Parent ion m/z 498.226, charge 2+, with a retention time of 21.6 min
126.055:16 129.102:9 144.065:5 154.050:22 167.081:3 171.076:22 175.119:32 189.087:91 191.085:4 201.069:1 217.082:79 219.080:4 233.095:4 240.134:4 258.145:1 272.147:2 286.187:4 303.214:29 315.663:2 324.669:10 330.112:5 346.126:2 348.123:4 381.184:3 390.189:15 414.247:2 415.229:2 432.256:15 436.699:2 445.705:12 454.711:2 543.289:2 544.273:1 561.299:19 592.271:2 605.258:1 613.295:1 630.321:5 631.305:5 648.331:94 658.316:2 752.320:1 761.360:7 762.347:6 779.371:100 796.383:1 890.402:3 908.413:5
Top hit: SEMSEEKR
Posterior probability: 0.99
Competing matches: none found
PTMs: none; Cleavages seen: 7 of 7; Neutral mass: 994.437 Da; Cleavage: one end was not made by the enzyme; Residues the ladder does not order: none
Ion assignments:
ion	m/z
y6	779.371
y5	648.331
a2	189.087
b2	217.082
y1	175.119
y2	303.214
y4	561.299
y6 2+	390.189
y3	432.256
y7-H2O 2+	445.705
y5 2+	324.669
y6-H2O	761.360
y6-NH3	762.347
y5-NH3	631.305
y5-H2O	630.321
y7	908.413
b3-H2O	330.112
internal-MS	219.080
y2-NH3	286.187
internal-EK-H2O	240.134
b3	348.123
internal-MS-CO	191.085
y7-H2O	890.402
y6-H2O 2+	381.184
y3-NH3	415.229
y4-H2O	543.289
y5-H2O 2+	315.663
internal-SEE	346.126
y7 2+	454.711
y4-H2O 2+	272.147
y3-H2O	414.247
y4-NH3	544.273
internal-EK	258.145
internal-MS-H2O	201.069

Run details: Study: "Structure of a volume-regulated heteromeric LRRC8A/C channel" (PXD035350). Species listed for the study: Homo sapiens and Mus musculus. Digested with trypsin. Recorded on Orbitrap Exploris 480.